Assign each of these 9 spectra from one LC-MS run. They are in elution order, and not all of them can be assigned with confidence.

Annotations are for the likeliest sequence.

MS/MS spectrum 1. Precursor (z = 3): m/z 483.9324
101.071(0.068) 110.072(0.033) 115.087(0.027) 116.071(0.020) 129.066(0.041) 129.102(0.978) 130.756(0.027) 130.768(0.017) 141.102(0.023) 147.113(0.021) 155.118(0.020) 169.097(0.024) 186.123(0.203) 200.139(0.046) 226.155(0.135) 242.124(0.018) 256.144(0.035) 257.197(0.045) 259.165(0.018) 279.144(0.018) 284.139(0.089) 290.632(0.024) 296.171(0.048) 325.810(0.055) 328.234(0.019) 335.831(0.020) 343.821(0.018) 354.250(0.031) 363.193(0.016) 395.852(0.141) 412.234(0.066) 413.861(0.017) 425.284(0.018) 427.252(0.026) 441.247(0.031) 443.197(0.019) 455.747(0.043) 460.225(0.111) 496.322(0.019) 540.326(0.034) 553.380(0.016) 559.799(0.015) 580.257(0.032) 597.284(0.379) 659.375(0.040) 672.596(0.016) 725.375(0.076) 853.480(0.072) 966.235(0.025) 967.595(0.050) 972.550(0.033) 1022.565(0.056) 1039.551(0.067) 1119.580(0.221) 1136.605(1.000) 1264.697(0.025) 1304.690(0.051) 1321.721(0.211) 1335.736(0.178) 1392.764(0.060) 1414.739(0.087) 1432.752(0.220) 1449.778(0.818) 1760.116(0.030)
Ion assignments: 460.225 -> y4, 597.284 -> y5, 725.375 -> y6, 363.193 -> y6^2, 853.480 -> y7, 1039.551 -> y8, 1136.605 -> y9, 1264.697 -> y10, 1321.721 -> y11, 441.247 -> y11^3, 1392.764 -> y12, 129.066 -> b2, 427.252 -> b8^2, 659.375 -> b12^2, 443.197 -> y4-NH3, 580.257 -> y5-NH3, 290.632 -> y5-NH3^2, 1119.580 -> y9-NH3, 1304.690 -> y11-NH3, 296.171 -> b4-H2O, 972.550 -> b9-H2O, 101.071 -> a2, 1449.778 -> parent, 186.123 -> int(GK), 226.155 -> int(KP), 256.144 -> int(PW-CO), 257.197 -> int(KK), 284.139 -> int(PW), 412.234 -> int(KPW), 540.326 -> int(KPWK), 110.072 -> imm H
First choice: GAGKPWKKHGNRN
Confidence: firm, 99%
Monoisotopic mass: 1448.7749 Da | Bonds covered: 10 of 12 | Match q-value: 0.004

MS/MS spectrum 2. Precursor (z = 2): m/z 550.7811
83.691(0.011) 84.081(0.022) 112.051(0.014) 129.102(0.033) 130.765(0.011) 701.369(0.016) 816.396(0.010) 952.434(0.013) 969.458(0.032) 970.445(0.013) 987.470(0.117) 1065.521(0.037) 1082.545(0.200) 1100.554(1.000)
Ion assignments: 701.369 -> y6, 816.396 -> y7, 969.458 -> b8, 952.434 -> b8-NH3, 1100.554 -> parent
First choice: QRDRNGNQL
Confidence: good, 90%
Monoisotopic mass: 1099.5483 Da | Bonds covered: 3 of 8 | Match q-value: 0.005

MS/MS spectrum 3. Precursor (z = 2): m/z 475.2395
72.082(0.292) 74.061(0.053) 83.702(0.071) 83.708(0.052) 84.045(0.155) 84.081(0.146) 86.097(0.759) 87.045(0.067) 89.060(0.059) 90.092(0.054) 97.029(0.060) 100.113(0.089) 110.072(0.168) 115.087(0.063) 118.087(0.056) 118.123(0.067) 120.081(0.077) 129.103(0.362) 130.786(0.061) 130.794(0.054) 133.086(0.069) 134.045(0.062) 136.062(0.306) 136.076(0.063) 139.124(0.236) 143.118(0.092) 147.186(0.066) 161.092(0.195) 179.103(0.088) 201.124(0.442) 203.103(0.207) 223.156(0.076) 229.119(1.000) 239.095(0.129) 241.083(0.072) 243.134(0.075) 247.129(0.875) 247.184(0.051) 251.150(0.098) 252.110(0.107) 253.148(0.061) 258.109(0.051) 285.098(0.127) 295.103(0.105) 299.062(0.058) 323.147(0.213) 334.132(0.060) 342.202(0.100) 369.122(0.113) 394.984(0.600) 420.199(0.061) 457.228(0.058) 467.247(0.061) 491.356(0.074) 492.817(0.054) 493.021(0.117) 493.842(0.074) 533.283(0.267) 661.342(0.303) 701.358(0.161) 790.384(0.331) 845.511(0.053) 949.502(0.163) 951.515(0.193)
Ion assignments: nothing assigned
First choice: not identified
Seems to contain ions of: NHAPLQEAA (2+, m/z 475.74): 161.092 -> y2, 252.110 -> b2, 323.147 -> b3, 420.199 -> b4, 533.283 -> b5, 661.342 -> b6, 790.384 -> b7

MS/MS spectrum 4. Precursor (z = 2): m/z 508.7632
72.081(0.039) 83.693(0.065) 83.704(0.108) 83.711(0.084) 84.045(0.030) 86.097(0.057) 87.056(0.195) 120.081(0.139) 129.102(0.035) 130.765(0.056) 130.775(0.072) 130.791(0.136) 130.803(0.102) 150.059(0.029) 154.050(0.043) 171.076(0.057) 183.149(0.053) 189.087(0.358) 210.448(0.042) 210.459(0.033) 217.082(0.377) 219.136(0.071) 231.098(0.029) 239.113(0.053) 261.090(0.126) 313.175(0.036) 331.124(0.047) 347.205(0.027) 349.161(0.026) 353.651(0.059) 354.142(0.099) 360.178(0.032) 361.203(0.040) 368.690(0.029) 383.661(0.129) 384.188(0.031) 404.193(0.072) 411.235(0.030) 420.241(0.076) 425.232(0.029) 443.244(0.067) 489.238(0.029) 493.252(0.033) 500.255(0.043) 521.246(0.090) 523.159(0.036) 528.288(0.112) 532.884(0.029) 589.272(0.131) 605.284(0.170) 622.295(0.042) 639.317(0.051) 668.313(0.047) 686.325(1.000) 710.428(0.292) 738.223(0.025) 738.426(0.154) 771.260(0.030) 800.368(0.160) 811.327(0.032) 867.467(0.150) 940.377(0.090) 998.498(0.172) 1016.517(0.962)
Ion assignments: nothing assigned
First choice: unassigned

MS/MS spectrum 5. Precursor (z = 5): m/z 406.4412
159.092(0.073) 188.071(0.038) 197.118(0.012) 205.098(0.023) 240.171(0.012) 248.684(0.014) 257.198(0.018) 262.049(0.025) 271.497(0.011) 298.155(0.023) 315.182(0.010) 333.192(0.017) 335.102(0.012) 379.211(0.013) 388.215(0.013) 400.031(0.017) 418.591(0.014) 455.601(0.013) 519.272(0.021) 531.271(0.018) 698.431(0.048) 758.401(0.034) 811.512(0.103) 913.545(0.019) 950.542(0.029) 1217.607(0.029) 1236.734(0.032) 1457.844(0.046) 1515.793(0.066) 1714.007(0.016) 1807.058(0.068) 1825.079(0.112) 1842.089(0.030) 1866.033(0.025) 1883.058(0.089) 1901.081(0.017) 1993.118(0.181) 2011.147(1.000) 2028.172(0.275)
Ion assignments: 205.098 -> y1, 333.192 -> y2, 519.272 -> y3, 388.215 -> y5^2, 1515.793 -> y11, 758.401 -> y11^2, 950.542 -> y14^2, 257.198 -> b2, 418.591 -> b10^3, 315.182 -> y2-H2O, 1883.058 -> y14-NH3, 240.171 -> b2-NH3, 248.684 -> b4-NH3^2, 1236.734 -> b10-NH3, 1807.058 -> b14-NH3, 2028.172 -> parent, 159.092 -> imm W
First choice: KKKKPKKEEEQKWKW
Confidence: firm, 99%
Monoisotopic mass: 2027.1680 Da | Bonds covered: 7 of 14 | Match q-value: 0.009

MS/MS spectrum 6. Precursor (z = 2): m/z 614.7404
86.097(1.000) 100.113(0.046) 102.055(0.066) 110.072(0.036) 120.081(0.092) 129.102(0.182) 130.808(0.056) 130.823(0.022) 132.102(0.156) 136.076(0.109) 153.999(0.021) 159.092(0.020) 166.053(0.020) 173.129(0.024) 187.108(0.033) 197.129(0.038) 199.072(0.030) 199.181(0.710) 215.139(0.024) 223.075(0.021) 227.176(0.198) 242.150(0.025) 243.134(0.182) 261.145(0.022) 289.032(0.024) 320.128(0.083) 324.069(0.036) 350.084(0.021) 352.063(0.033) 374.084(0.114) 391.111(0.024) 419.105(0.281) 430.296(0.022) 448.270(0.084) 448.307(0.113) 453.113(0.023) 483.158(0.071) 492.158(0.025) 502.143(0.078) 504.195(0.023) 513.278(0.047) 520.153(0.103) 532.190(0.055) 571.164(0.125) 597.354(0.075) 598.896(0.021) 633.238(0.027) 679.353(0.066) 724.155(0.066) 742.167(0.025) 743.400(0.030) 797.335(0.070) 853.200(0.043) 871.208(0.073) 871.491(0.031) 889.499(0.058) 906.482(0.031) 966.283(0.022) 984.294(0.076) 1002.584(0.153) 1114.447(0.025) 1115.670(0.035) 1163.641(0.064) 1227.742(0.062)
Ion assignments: nothing assigned
First choice: unknown

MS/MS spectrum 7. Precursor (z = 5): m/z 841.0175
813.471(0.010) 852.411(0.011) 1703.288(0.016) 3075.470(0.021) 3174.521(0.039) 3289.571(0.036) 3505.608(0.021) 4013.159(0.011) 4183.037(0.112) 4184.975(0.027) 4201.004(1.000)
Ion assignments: nothing assigned
First choice: none found

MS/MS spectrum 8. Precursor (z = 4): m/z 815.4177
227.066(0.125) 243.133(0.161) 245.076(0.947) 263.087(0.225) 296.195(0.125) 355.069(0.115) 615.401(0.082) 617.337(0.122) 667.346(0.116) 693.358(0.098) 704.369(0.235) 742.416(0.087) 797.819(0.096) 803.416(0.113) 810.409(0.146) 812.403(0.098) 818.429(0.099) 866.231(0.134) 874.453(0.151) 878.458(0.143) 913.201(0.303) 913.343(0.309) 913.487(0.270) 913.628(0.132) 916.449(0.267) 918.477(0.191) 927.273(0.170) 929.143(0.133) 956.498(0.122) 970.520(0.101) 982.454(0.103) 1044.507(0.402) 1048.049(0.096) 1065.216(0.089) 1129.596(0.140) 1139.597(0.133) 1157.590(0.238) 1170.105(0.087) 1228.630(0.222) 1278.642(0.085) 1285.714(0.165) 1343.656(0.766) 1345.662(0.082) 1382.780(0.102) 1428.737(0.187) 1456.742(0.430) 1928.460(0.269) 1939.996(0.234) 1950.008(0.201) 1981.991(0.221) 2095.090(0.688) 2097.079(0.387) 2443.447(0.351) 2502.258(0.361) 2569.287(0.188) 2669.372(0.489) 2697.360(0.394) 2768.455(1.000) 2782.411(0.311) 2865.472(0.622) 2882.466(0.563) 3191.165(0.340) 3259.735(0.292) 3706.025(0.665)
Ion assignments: nothing assigned
First choice: unassigned

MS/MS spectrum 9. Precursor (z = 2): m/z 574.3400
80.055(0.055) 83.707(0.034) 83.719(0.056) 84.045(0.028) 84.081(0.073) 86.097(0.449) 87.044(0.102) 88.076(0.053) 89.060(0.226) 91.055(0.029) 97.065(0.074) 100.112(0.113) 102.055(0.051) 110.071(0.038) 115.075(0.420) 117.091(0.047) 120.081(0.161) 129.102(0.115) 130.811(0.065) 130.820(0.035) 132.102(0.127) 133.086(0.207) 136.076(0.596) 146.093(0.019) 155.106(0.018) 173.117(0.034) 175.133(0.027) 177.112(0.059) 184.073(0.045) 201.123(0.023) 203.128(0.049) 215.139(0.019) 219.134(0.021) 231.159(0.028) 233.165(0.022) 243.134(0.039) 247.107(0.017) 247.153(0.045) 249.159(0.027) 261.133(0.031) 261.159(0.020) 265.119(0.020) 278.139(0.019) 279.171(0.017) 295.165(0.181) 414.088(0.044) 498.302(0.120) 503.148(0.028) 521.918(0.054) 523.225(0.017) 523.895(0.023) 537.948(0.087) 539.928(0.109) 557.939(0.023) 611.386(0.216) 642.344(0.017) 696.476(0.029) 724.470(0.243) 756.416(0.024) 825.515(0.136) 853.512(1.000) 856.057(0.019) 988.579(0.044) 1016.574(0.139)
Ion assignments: 132.102 -> y1, 295.165 -> y2, 498.302 -> b4, 611.386 -> b5, 724.470 -> b6, 853.512 -> b7, 1016.574 -> b8, 696.476 -> a6, 825.515 -> a7, 988.579 -> a8, 215.139 -> int(LE-CO), 243.134 -> int(LE), 84.045 -> imm E-H2O, 86.097 -> imm L/I, 102.055 -> imm E, 136.076 -> imm Y
First choice: RILDILEYI
Confidence: good, 90%
Monoisotopic mass: 1146.6649 Da | Bonds covered: 5 of 8 | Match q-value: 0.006

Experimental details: This sample is of Homo sapiens origin. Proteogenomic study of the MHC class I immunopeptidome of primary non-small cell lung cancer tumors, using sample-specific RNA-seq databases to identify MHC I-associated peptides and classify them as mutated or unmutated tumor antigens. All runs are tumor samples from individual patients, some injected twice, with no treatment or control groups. Experimental condition: material: lung tumor tissue; clinical group: non-small cell lung carcinoma; extract: MHC class I immunoprecipitation (W6/32), eluted peptides. Digestion protocol: none (no protease). Mass spectrometer used: orbitrap.